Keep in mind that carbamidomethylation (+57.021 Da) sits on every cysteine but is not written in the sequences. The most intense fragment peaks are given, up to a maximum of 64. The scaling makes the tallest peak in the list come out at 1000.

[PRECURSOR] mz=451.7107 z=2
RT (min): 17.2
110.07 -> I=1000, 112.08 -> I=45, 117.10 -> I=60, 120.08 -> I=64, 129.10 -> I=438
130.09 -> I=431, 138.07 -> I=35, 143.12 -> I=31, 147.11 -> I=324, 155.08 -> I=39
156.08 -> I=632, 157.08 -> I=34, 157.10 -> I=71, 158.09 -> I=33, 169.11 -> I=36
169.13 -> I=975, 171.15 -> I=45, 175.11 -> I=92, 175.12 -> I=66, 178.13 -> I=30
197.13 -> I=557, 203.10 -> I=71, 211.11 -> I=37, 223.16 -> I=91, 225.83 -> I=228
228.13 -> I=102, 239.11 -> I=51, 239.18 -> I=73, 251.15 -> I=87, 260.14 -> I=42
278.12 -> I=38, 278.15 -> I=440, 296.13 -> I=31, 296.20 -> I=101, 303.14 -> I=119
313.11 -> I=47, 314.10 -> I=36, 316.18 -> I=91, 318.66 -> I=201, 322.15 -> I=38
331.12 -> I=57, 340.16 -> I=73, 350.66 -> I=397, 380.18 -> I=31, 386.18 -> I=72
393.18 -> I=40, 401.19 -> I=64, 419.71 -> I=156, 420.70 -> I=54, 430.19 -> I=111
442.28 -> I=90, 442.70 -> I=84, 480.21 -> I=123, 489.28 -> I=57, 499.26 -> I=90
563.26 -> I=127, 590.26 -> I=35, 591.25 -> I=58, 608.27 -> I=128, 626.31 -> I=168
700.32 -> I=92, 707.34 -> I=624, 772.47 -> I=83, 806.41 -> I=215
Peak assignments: y(1) (156.08) | y(2) (303.14) | y(4) (563.26) | y(5) (700.32) | y(5)++ (350.66) | y(6)++ (401.19) | b(2) (203.10) | b(3) (340.16) | y(1)-H2O (138.07) | y(3)-CH4SO (386.18) | y(4)-CH4SO (499.26) | y(5)-CH4SO++ (318.66) | b(3)-H2O (322.15) | a(2) (175.11) | precursor-CH4SO++ (419.71) | precursor-H2O++ (442.70) | Imm-H (110.07) | Imm-F (120.08) | y(1) 13C (157.08)
Best hit: TTHLM(+15.99)FH
Confidence: 0.98
Formula: C40H59N11O11S
Calculated mass: 901.4116 Da
Mass error: -5.3 ppm
Protein match: AT-rich interactive domain-containing protein 2 (ARID2, Q68CP9)
Species: Homo sapiens
Observed mass: 901.407 Da
Termini: one end was not made by the enzyme
Residues the ladder does not order: L4-M5

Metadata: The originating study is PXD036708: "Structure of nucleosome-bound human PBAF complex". Taxon: Homo sapiens. Conditions of this sample: strain: Expi293F; material: purified recombinant PBAF complex bound to acetylated nucleosome; treatment: DSS cross-linking with ADP-BeF3. The proteins were cleaved with trypsin. The measurements used Q Exactive as the mass spectrometer and HCD for fragmentation.